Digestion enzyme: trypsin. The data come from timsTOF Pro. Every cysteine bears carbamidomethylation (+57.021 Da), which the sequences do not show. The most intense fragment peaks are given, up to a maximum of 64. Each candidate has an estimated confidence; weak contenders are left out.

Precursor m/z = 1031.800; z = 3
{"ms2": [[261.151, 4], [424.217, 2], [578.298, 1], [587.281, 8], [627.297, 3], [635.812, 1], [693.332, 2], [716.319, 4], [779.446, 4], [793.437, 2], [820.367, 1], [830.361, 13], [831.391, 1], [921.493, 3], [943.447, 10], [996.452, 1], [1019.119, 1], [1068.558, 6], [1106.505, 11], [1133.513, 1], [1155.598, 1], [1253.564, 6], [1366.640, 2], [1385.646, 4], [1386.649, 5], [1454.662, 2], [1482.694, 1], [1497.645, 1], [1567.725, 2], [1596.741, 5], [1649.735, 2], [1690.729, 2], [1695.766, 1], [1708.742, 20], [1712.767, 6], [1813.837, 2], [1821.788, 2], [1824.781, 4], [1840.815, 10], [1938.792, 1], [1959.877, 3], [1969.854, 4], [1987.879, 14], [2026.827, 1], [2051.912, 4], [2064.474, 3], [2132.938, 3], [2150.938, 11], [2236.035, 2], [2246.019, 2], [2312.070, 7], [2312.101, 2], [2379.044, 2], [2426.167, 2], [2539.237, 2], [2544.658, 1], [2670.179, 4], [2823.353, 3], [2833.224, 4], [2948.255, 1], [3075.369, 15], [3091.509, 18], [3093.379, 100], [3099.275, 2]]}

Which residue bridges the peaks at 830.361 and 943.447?
Between the peaks lies a gap of 113.086, matching leucine or isoleucine (L/I), for which the residue mass is 113.084.

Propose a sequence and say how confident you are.
LVHIGLCQFSDDPNDEFYLNEYYNK, probability 99%

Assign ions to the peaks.
parent 3093.379
y13 1708.742
b17 1987.879
y6 830.361
b18 2150.938
y8 1106.505
b16 1840.815
y7 943.447
y4 587.281
b9 1068.558
y9 1253.564
b14 1596.741
b12 iso1 1386.649
y5 716.319
b12 1385.646
b23 2833.224
b22 2670.179
b17-H2O 1969.854
y2 261.151
b18-H2O 2132.938
b8 921.493
a17 1959.877
y9²⁺ 627.297
y3 424.217
b7 793.437
b19-H2O 2246.019
b12²⁺ 693.332
y13-H2O 1690.729
b10 1155.598
b13 1482.694
b11²⁺ 635.812
b10²⁺ 578.298
y11 1497.645
y15 1938.792

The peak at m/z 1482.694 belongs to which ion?
m/z 1482.694 is identified as b13, representing the first 13 residues (LVHIGLCQFSDDP), charge 1+.

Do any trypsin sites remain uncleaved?
None present.

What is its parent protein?
VWFA domain-containing protein (A0A8C9XHF1, Sander lucioperca), residues 1219 to 1243.